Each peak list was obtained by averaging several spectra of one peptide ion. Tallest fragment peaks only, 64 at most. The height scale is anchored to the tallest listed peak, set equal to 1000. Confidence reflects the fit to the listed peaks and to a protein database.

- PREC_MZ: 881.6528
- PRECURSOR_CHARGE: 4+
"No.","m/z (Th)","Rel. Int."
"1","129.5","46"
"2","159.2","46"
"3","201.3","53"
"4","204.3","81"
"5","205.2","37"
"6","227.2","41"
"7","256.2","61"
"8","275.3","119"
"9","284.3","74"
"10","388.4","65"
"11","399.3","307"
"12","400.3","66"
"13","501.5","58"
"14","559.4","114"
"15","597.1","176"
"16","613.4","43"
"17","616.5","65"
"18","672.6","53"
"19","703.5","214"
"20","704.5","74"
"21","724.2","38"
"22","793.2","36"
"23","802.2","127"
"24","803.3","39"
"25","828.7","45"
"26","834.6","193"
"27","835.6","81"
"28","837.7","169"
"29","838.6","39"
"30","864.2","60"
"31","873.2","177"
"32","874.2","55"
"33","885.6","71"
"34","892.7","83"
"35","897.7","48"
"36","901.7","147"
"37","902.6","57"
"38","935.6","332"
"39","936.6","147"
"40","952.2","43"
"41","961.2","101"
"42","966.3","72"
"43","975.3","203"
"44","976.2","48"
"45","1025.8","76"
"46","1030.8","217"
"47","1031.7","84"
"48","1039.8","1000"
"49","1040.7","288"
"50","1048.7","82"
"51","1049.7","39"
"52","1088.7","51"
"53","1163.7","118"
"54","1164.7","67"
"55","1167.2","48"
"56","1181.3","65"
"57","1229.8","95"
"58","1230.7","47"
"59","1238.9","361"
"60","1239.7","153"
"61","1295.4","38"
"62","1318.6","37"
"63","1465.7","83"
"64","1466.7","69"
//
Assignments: 159.2 immonium W | 204.3 y2 | 275.3 y3 | 388.4 y4 | 501.5 y5 | 616.5 y6 | 703.5 y7 | 704.5 y7 isotope | 802.2 b15 2+ | 834.6 y8 | 835.6 y8 isotope | 837.7 b16 2+ | 873.2 b17 2+ | 892.7 b18-H2O 2+ | 901.7 b18 2+ | 935.6 y9 | 936.6 y9 isotope | 975.3 b19 2+ | 1039.8 b20 2+ | 1048.7 y10 | 1049.7 y10 isotope | 1163.7 y11 | 1164.7 y11 isotope | 1181.3 b22 2+ | 1229.8 b23-H2O 2+ | 1238.9 b23 2+ | 1295.4 b24 2+ | 1318.6 b13 | 1465.7 b14 | 1466.7 b14 isotope
Top candidate: EEGSNGDREMAAAFHAAGFEPWDITMSDLLAGK
P(correct): 99%
Formula: C152H227N41O52S2
Calculated mass: 3522.5820 Da
Intensity explained: 61%

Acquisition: Species sampled: Zea mays. Ion dissociation was performed by HCD. MS2 resolution: low (0.5 m/z tolerance).